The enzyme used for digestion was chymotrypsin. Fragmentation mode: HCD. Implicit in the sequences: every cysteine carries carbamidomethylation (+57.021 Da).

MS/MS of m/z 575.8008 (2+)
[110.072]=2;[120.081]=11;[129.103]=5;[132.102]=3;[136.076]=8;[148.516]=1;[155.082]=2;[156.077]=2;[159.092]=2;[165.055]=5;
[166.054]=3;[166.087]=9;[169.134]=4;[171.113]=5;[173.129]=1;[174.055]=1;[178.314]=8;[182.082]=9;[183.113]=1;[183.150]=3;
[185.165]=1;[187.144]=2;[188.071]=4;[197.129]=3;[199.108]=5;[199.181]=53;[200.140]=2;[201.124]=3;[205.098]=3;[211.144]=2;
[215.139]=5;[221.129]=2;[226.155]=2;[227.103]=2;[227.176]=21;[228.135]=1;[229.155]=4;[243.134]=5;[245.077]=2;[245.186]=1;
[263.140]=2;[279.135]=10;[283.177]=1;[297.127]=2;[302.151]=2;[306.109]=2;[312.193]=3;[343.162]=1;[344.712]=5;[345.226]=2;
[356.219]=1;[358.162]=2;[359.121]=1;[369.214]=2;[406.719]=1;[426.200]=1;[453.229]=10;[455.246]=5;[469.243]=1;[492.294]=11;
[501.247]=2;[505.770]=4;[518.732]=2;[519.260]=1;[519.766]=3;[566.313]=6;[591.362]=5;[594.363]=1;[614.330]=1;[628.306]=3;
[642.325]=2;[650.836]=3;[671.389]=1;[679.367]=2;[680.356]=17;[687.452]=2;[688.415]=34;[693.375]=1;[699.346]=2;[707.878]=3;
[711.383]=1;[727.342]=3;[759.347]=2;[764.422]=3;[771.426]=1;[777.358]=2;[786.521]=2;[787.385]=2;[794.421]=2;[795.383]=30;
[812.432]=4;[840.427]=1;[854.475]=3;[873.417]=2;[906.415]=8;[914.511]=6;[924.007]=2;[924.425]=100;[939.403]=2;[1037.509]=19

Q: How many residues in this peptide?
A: It contains 9 residues.

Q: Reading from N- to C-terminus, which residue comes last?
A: Phenylalanine, symbol F.

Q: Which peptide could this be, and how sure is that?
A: LLEDNIRMF, 0.99

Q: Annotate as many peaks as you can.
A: 120.081 = immonium F; 166.087 = y1; 199.181 = a2; 200.140 = int NI-CO; 215.139 = int LE-CO; 227.176 = b2; 228.135 = int NI; 243.134 = int LE; 245.077 = int ED; 297.127 = y2; 343.162 = int DNI; 356.219 = b3; 358.162 = int LED; 359.121 = int EDN; 453.229 = y3; 519.260 = y8²⁺; 566.313 = y4; 680.356 = y5; 795.383 = y6; 854.475 = b7; 906.415 = y7-H2O; 924.425 = y7; 1037.509 = y8

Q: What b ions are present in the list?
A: b2, b3 and b7.

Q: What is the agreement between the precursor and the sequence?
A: Calculated m/z 575.7999 implies an error of +1.6 ppm.

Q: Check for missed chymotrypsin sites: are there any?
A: 2 altogether: after L1 and L2.

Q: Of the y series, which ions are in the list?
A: y1, y2, y3, y4, y5, y6, y7 and y8.